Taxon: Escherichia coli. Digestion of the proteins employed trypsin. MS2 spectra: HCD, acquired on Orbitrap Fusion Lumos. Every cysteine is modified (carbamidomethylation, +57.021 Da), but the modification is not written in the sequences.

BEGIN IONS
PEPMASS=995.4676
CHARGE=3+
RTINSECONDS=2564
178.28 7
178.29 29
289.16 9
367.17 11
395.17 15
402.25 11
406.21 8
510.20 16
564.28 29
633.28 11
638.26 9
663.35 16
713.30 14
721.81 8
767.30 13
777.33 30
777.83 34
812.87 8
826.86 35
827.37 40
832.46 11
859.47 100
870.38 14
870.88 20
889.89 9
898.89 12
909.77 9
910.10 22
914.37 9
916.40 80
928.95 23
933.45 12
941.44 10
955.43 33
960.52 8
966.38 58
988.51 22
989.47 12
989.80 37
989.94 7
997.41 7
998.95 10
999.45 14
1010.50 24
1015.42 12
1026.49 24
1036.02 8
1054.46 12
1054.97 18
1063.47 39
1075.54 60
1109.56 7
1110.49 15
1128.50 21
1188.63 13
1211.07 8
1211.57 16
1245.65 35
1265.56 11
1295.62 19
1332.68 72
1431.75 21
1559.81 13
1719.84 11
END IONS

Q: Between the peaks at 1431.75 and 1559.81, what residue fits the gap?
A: Spacing 128.06 -> glutamine (Q), residue mass 128.06.

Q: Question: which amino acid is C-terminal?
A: The residue is arginine (R).

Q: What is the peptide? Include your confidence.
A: GEAHDQEFTIHCQVSGLSEPVVGTGSSR
Conf.: 99%

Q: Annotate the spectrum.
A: a4 (367.17), b4 (395.17), y4 (406.21), b5 (510.20), y6 (564.28), b11^2 (633.28), b6 (638.26), y7 (663.35), b12^2 (713.30), b7 (767.30), b13^2 (777.33), b13^2+i (777.83), b14^2 (826.86), b14^2+i (827.37), y9 (859.47), b15^2 (870.38), b15^2+i (870.88), b16-18^2 (889.89), b16^2 (898.89), y25^3 (909.77), y25^3+i (910.10), b8 (914.37), y18^2 (928.95), y26^3 (933.45), b17^2 (955.43), y10 (988.51), parent-18^3 (989.47), parent-17^3 (989.80), b18-18^2 (989.94), b9-18 (997.41), b18^2 (998.95), b18^2+i (999.45), b9 (1015.42), y20^2 (1036.02), b19-18^2 (1054.46), b19-17^2 (1054.97), b19^2 (1063.47), y11 (1075.54), y21^2 (1109.56), b10-18 (1110.49), b10 (1128.50), y12 (1188.63), b22^2 (1211.07), b22^2+i (1211.57), y13 (1245.65), b11 (1265.56), y24^2 (1295.62), y14 (1332.68), y15 (1431.75), y16 (1559.81), y17 (1719.84)